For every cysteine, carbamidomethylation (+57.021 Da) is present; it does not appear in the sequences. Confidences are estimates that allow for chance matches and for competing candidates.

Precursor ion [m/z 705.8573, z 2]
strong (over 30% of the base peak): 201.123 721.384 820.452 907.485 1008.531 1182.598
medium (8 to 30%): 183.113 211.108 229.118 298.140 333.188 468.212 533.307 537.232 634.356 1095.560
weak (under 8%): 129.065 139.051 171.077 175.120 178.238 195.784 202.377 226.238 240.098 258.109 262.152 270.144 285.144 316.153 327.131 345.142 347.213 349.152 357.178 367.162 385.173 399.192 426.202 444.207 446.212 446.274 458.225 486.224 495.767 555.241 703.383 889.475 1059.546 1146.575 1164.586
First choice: EVSSTSVSTSIASR
Probability: 99%
PTMs: none; Molecular formula: C56H99N17O25; Calculated monoisotopic mass: 1409.6998 Da; Precursor error: +0.2 ppm; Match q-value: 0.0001; From protein: Splicing factor YJU2 (LOC113508139, A0A7E5X164); Organism: Trichoplusia ni; Order not fixed by the main ion series: E1-V2
Marked peaks:
- y1, 175.12
- a2, 201.12
- b2-18, 211.11
- b2, 229.12
- y2, 262.15
- b3-18, 298.14
- b3, 316.15
- y3, 333.19
- b4-18, 385.17
- y4, 446.27
- b5-18, 486.22
- y10-18(2+), 495.77
- y5, 533.31
- y6, 634.36
- y7-18, 703.38
- y7, 721.38
- y8, 820.45
- y9-18, 889.48
- y9, 907.49
- y10, 1008.53
- y11, 1095.56
- y12-18, 1164.59
- y12, 1182.60

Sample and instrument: The study covers Spodoptera frugiperda and Trichoplusia ni. Proteogenomic resource study building genome assemblies and gene predictions for the insect cell lines Sf21 (Spodoptera frugiperda) and High Five (Trichoplusia ni). Deep proteomes of each cell line were acquired to validate predicted genes; there is no experimental treatment. Experimental condition: strain: High Five; material: cells; extract: tryptic peptides, high pH reversed-phase prefractionated; method: MaxQuant Andromeda peak list, HCD FTMS. Proteolysis was carried out with trypsin. The peak lists were processed by MaxQuant, which moves fragments of known charge to their 1+ m/z.